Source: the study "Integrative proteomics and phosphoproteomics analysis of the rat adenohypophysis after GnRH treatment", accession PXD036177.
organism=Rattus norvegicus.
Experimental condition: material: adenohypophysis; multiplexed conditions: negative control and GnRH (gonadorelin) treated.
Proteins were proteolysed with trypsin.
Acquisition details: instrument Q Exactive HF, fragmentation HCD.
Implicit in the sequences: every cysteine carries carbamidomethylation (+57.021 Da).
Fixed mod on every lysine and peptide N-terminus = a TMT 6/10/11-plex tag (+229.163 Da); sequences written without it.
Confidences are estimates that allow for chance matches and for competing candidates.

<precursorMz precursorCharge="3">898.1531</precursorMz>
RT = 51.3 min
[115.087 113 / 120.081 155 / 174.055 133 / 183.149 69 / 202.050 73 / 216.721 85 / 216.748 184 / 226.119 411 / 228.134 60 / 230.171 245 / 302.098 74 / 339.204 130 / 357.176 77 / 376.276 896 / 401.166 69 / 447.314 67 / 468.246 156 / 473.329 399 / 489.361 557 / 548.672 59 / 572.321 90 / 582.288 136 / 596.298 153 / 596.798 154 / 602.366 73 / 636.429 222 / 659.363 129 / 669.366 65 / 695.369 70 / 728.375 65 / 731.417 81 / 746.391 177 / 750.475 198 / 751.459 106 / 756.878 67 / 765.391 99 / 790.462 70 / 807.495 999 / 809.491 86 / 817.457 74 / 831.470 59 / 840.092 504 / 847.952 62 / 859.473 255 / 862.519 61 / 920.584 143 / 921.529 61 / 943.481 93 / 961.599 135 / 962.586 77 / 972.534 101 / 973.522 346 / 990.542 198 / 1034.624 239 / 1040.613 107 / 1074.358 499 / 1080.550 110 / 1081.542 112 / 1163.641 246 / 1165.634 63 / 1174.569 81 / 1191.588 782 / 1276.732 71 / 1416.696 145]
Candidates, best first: {"VNESSLNW[Dioxidation]PQLENIGNFIK": "90%"}
Modifications: dioxidation on W8; Calculated monoisotopic mass: 2691.4274 Da; Share of listed intensity explained: 59%; Bond coverage: 14 of 18; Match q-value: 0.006; Neutral mass: 2691.437 Da
Matched peaks: 376.276 is y1, 489.361 is y2, 636.429 is y3, 750.475 is y4, 807.495 is y5, 920.584 is y6, 1034.624 is y7, 1276.732 is y9, 572.321 is b3, 659.363 is b4, 746.391 is b5, 859.473 is b6, 973.522 is b7, 1191.588 is b8, 1416.696 is b10, 790.462 is y5-NH3, 728.375 is b5-H2O, 1174.569 is b8-NH3, 226.119 is int PQ, 228.134 is int LN, 339.204 is int PQL, 357.176 is int LEN, 468.246 is int PQLE, 582.288 is int PQLEN, 120.081 is Imm-F, 230.171 is cleaved tag